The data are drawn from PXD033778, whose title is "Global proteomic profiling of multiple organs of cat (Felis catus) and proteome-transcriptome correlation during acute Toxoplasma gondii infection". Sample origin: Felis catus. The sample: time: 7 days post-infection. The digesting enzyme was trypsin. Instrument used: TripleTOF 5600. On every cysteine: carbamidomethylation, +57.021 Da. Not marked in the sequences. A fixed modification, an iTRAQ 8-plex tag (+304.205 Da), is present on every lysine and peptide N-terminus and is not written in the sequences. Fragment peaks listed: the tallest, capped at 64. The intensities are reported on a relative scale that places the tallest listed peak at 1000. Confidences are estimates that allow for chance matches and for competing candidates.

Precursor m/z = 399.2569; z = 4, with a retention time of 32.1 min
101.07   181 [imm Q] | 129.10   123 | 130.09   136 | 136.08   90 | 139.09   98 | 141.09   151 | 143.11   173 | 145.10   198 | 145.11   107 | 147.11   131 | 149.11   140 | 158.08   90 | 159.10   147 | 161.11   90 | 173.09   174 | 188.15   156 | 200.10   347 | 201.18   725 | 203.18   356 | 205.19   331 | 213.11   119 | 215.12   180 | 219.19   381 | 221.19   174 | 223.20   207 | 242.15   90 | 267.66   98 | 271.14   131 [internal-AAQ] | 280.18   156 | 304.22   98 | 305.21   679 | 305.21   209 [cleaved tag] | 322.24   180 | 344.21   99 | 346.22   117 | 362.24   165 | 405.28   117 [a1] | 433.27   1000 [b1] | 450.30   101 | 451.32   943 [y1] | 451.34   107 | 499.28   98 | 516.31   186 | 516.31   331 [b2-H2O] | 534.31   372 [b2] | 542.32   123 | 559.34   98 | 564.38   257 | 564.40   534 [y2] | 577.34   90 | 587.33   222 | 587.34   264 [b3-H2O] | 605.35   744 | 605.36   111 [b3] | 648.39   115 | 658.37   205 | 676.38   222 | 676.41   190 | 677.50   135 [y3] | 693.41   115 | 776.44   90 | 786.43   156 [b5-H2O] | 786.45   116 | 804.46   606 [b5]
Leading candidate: QTAAQLILK
Estimated confidence: 99%
Chemical formula: C58[13C]14H128N18[15N]2O19 | Precursor error: -5.6 ppm | Cleavages seen: 7 of 8 | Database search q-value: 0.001 | Protein: Macro domain-containing protein (MACROH2A1, A0ABI7XP10) | Protein positions: 329-337 | Organism: Felis catus